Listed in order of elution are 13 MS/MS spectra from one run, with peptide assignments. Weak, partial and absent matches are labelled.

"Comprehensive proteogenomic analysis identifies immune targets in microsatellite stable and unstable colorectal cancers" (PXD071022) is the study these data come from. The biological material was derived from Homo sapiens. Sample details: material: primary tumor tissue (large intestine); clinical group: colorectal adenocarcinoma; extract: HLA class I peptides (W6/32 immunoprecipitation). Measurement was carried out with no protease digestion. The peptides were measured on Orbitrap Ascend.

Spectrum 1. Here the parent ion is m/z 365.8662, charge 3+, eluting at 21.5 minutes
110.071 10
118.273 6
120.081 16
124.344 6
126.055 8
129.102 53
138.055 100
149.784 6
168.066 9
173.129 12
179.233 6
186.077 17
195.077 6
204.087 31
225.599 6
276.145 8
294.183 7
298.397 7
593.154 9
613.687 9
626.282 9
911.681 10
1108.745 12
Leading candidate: none found
Observed mass: 1094.577 Da

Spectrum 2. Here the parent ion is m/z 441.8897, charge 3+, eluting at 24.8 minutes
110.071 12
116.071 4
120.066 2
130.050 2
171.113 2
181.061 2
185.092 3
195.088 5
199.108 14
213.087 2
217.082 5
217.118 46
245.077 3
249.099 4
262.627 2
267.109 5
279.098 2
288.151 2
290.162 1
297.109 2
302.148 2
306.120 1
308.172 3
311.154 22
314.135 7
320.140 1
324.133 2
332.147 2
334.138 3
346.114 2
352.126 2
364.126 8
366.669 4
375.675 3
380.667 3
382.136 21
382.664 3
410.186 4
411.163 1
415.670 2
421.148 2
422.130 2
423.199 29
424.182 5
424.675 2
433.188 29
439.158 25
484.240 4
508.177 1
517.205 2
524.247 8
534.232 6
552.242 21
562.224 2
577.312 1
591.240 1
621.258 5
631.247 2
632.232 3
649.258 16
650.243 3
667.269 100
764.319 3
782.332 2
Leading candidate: none found
Observed mass: 1322.647 Da
Some peaks fit a peptide that may have been co-isolated: DEHGIDPT, charge 2, m/z 442.19; its peaks: 120.07 is y_1, 217.12 is y_2, 245.08 is b_2, 332.15 is y_3, 382.14 is b_3, 439.16 is b_4, 552.24 is b_5, 667.27 is b_6, 764.32 is b_7

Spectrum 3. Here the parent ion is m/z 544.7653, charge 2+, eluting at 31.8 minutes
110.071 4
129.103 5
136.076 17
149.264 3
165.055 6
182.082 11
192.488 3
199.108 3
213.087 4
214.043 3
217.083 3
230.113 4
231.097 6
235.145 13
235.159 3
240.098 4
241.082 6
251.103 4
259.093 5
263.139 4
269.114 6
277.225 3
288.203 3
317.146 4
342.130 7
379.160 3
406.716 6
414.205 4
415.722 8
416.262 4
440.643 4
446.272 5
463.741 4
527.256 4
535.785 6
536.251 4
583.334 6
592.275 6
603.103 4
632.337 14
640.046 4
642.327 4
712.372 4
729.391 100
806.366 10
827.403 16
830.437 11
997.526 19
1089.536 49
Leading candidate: EETPSEQRI (95%)
From protein: Zinc finger protein 211 (ZNF211, Q13398); Organism: Homo sapiens; Observed mass: 1087.516 Da
Peak annotations: 729.39 is y_6, 632.34 is y_5, 830.44 is y_7, 415.72 is y_7++, 342.13 is b_3-H2O, 231.10 is a_2, 241.08 is b_2-H2O, 406.72 is y_7-H2O++, 259.09 is b_2, 536.25 is prec-NH3++, 416.26 is y_3, 288.20 is y_2, 217.08 is internal-SE, 199.11 is internal-TP
Likely also present: YVDEHGTRL, charge 2, m/z 545.27; its peaks: 263.14 is b_2, 446.27 is y_4, 583.33 is y_5, 712.37 is y_6, 827.40 is y_7

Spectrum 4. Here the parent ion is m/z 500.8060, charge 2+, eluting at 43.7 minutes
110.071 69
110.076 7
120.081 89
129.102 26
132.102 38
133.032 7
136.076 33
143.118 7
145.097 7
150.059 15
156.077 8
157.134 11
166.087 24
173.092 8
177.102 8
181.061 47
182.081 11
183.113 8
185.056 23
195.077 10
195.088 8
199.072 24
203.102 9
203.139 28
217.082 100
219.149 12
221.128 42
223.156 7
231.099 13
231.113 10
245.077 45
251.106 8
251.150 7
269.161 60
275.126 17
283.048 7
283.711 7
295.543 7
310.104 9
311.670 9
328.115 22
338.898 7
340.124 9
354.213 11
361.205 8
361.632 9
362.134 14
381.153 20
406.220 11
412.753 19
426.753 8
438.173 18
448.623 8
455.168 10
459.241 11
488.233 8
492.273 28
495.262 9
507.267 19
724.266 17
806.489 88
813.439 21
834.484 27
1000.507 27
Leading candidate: unknown
Observed mass: 999.597 Da

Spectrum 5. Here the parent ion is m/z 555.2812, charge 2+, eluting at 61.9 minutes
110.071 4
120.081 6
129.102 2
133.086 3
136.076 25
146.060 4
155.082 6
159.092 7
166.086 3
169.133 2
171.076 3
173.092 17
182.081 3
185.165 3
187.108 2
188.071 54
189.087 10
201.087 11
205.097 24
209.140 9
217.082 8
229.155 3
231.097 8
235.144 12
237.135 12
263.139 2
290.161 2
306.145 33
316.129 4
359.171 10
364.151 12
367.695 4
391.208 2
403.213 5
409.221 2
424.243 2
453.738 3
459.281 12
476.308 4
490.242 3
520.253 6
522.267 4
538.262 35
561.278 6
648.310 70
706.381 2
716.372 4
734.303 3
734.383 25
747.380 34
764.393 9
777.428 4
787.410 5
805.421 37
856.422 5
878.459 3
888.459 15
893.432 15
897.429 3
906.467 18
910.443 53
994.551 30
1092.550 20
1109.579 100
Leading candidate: no confident match
Observed mass: 1108.548 Da
Some peaks fit a peptide that may have been co-isolated: AEYVSAREW, charge 2, m/z 555.76; its peaks: 201.09 is b_2, 205.10 is y_1, 364.15 is b_3, 490.24 is y_3, 561.28 is y_4, 648.31 is y_5, 747.38 is y_6, 910.44 is y_7

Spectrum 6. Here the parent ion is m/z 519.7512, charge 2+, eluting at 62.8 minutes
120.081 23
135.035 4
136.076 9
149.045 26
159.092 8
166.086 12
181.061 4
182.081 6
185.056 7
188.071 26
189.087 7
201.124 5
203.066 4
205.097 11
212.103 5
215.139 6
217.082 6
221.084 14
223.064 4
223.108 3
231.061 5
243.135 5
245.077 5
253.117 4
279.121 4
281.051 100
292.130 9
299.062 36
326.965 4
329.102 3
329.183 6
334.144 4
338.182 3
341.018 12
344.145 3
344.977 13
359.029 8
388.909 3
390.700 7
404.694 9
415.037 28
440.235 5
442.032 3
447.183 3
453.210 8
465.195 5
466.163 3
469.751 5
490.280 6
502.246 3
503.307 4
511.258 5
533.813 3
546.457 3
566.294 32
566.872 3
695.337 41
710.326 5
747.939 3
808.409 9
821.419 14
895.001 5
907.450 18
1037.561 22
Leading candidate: not identified
Observed mass: 1037.488 Da

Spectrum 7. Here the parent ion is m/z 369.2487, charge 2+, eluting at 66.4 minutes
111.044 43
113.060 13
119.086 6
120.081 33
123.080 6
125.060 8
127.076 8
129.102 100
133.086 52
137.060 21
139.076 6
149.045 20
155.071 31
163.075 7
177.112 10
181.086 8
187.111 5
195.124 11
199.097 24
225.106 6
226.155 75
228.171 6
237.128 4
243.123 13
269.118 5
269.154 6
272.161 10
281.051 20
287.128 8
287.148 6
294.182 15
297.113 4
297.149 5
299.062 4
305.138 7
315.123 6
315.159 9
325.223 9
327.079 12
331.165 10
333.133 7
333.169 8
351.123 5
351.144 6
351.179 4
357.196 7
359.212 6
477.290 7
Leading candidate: no reliable match
Observed mass: 736.483 Da

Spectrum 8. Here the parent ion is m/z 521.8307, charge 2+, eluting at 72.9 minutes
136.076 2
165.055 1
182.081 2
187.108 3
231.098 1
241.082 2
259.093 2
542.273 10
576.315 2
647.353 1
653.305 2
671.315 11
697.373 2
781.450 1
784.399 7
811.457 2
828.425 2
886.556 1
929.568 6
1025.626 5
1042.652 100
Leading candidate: RAFGRPILL (60%) or something else (40%)
Observed mass: 1041.647 Da
Peak annotations: 1042.65 is prec, 781.45 is b_7-NH3, 886.56 is y_8

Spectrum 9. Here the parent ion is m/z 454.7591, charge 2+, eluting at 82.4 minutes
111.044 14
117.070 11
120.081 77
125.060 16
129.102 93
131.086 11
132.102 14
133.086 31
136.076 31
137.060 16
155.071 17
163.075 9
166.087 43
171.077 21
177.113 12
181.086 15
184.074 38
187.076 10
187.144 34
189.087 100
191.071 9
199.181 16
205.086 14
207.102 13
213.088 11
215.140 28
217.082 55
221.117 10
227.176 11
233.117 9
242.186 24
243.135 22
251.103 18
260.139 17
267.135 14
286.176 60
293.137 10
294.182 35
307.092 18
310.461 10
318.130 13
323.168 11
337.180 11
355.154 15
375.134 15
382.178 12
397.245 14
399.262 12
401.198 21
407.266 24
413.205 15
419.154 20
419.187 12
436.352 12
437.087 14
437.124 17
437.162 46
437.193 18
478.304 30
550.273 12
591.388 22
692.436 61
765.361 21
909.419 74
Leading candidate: SETALLKF (80%) or something else (20%)
Observed mass: 907.504 Da
Peak annotations: 189.09 is a_2, 120.08 is immonium F, 692.44 is y_6, 286.18 is internal-TAL, 217.08 is b_2, 166.09 is y_1, 294.18 is y_2, 407.27 is y_3, 591.39 is y_5, 318.13 is b_3, 399.26 is internal-TALL

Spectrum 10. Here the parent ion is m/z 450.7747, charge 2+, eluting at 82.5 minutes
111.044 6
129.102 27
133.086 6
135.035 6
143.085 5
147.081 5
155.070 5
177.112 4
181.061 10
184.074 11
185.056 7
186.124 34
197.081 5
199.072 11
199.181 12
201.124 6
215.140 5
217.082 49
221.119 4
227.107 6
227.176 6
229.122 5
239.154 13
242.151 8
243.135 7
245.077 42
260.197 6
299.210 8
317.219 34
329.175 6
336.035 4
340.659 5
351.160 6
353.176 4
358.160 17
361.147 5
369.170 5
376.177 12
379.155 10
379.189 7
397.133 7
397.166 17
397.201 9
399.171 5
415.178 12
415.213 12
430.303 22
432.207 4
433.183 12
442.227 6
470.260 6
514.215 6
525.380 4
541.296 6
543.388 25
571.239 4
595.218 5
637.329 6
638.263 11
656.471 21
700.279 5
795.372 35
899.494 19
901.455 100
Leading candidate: DEILIGKI (95%)
From protein: DNA-directed RNA polymerase III subunit RPC8 (POLR3H, Q9Y535); Organism: Homo sapiens; Observed mass: 899.535 Da
Peak annotations: 217.08 is a_2, 245.08 is b_2, 317.22 is y_3, 543.39 is y_5, 430.30 is y_4, 656.47 is y_6, 358.16 is b_3, 299.21 is y_3-H2O, 260.20 is y_2

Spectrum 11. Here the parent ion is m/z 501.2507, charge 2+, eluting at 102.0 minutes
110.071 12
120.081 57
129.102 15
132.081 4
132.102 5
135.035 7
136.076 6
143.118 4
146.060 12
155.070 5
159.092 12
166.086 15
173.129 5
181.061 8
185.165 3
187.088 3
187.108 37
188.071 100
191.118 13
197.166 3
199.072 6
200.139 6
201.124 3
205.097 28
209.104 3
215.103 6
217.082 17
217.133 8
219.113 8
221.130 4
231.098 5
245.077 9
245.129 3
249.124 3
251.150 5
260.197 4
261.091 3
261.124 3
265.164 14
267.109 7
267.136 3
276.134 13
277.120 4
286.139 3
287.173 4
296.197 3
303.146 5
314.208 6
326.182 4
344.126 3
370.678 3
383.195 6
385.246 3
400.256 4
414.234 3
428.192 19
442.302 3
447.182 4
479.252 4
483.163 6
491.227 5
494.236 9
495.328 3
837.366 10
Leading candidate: unidentified
Observed mass: 1000.487 Da

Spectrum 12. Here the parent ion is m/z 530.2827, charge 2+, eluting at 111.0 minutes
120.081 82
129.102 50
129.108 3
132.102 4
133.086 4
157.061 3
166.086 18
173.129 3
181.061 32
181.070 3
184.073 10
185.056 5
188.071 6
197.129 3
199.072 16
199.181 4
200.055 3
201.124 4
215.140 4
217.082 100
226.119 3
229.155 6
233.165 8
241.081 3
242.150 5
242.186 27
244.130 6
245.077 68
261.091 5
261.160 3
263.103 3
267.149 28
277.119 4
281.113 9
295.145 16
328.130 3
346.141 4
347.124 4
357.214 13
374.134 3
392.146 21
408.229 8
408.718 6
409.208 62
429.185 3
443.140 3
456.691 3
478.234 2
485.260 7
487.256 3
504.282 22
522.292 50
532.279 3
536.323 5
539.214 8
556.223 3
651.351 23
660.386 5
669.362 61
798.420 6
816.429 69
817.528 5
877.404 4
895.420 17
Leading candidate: not identified
Observed mass: 1058.551 Da
Some peaks fit a peptide that may have been co-isolated: DEFFLKDF, charge 2, m/z 530.75; its peaks: 166.09 is y_1, 245.08 is b_2, 281.11 is y_2, 392.15 is b_3, 409.21 is y_3, 522.29 is y_4, 539.21 is b_4, 669.36 is y_5, 816.43 is y_6, 895.42 is b_7

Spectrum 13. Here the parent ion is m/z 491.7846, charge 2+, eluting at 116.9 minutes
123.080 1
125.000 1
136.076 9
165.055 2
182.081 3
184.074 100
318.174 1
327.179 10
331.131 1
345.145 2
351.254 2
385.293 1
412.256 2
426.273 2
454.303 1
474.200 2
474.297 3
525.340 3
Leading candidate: AAIGLVIYY (70%) or AQLLVLYY (20%)
More than one sequence is compatible with the scan.
Observed mass: 981.555 Da
Peak annotations (best match): 136.08 is immonium Y, 525.34 is b_6, 182.08 is y_1, 345.15 is y_2, 426.27 is b_5